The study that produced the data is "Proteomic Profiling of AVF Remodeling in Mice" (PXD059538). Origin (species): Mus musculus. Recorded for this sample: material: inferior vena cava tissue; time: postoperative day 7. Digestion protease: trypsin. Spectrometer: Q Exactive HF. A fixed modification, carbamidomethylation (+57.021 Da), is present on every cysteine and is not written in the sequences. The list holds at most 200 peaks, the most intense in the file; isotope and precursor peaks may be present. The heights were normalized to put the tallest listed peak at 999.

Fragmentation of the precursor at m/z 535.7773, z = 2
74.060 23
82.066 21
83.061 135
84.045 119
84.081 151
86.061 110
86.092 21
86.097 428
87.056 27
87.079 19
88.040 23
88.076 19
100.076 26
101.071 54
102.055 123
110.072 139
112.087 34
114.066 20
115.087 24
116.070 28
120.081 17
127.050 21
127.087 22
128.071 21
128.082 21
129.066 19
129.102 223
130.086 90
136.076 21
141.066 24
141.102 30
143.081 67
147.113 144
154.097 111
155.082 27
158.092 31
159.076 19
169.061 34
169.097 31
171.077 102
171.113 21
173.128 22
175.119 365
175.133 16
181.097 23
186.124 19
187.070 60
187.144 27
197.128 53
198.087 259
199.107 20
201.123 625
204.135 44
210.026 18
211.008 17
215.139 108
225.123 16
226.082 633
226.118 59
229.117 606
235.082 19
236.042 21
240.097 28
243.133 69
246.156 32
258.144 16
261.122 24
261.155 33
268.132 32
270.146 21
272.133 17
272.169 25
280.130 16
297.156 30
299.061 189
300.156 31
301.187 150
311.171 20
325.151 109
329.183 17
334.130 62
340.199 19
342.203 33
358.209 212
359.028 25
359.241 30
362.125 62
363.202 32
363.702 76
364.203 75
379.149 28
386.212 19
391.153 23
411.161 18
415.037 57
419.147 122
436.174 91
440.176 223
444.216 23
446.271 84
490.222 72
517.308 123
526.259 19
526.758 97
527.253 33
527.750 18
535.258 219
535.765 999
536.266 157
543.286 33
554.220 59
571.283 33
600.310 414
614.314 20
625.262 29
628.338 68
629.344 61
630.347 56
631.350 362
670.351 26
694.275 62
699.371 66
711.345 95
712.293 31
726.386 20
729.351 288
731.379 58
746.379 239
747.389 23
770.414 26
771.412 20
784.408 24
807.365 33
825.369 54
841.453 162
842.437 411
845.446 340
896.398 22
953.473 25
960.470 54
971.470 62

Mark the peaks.
  147.11 y1+
  204.14 y2+
  301.19 y3+
  358.21 y4+
  543.29 y6+
  600.31 y7+
  729.35 y8+
  842.44 y9+
  971.47 y10+
  229.12 b2+
  342.20 b3+
  129.10 y1-H2O+
  130.09 y1-NH3+
  186.12 y2-H2O+
  340.20 y4-H2O+
  526.26 y6-NH3+
  711.35 y8-H2O+
  953.47 y10-H2O+
  201.12 a2+
  300.16 int LEG
  84.05 immonium E-H2O
  84.08 immonium K-NH3
  86.10 immonium L/I
  101.07 immonium Q
  102.06 immonium E

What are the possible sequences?
VELEGGQGPGK, probability 0.99

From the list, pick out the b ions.
b2 and b3.

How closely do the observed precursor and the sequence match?
Using the theoretical m/z of 535.7775, one obtains an error of -0.3 ppm.

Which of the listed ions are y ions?
y1, y2, y3, y4, y6, y7, y8, y9 and y10.